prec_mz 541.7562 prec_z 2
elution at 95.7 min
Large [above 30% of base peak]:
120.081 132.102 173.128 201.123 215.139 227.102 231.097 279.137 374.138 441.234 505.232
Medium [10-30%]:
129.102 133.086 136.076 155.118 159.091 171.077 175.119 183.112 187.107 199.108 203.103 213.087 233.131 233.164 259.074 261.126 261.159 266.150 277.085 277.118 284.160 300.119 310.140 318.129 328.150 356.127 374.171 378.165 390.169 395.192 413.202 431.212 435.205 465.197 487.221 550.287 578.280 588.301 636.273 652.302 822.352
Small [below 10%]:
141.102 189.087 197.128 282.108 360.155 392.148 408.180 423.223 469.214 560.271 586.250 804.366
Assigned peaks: 132.102 is y1 +L; 279.137 is y2 +M[Oxidation]; 408.180 is y3 +E; 505.232 is y4 +P; 652.302 is y5 +F; 201.123 is b2 +LS; 431.212 is b4 +TE; 578.280 is b5 +F; 215.139 is y2-CH4SO; 261.126 is y2-H2O; 390.169 is y3-H2O; 441.234 is y4-CH4SO; 487.221 is y4-H2O; 588.301 is y5-CH4SO; 183.112 is b2-H2O; 284.160 is b3-H2O; 413.202 is b4-H2O; 560.271 is b5-H2O; 173.128 is a2; 550.287 is a5; 300.119 is STE-H2O internal; 318.129 is STE internal; 356.127 is PEM[Oxidation]-H2O internal; 360.155 is TEF-H2O internal; 374.138 is PEM[Oxidation] internal; 374.171 is EFP internal; 378.165 is TEF internal; 465.197 is STEF internal; 120.081 is imm F
Peptide: LSTEFPEM[Oxidation]L [0.99]
Modifications: oxidation on M8 | Theoretical neutral mass: 1081.5002 Da | Precursor mass error: -2.1 ppm | Intensity explained: 61% | Bonds covered: 6 of 8 | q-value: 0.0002 | Neutral mass: 1081.498 Da | Specificity: one end was not made by the enzyme

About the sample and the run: Sample from Marchantia polymorpha. Proteins were proteolysed with trypsin. Data were collected with HCD fragmentation on Orbitrap Exploris 480.